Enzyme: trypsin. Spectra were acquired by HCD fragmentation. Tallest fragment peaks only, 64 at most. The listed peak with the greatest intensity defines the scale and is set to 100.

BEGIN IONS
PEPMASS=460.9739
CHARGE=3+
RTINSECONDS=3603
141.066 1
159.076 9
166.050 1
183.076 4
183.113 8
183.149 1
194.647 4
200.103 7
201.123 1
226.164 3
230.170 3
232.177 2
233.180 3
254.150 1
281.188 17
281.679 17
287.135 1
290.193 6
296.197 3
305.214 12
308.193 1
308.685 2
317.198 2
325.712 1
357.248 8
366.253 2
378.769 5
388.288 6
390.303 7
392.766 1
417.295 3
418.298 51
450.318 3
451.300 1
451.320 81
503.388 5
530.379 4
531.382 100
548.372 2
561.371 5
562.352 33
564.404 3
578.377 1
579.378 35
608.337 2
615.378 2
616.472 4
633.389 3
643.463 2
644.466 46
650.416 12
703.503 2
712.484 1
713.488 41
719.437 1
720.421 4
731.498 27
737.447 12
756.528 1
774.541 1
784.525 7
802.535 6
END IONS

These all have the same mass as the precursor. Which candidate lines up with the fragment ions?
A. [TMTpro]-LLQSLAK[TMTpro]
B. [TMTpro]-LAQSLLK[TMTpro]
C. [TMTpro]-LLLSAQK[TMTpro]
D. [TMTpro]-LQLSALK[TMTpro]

Candidate C: [TMTpro]-LLLSAQK[TMTpro]. The b and y ions that match come to 4 for A, 4 for B, 12 for C and 4 for D.

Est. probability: 99%
Fragment annotation: SA-H2O internal at 141.066; SA internal at 159.076; LS-H2O internal at 183.113; AQ internal at 200.103; LS internal at 201.123; y1^2+ at 226.164; y2-NH3^2+ at 281.679; SAQ internal at 287.135; y2^2+ at 290.193; tag ion at 305.214; y3-NH3^2+ at 317.198; y3^2+ at 325.712; a1 at 390.303; b1 at 418.298; y1 at 451.320; a2 at 503.388; b2 at 531.382; y2-H2O at 561.371; y2-NH3 at 562.352; y2 at 579.378; a3 at 616.472; y3-NH3 at 633.389; b3 at 644.466; y3 at 650.416; a4 at 703.503; b4-H2O at 713.488; y4-H2O at 719.437; y4-NH3 at 720.421; b4 at 731.498; y4 at 737.447; a5 at 774.541; b5-H2O at 784.525; b5 at 802.535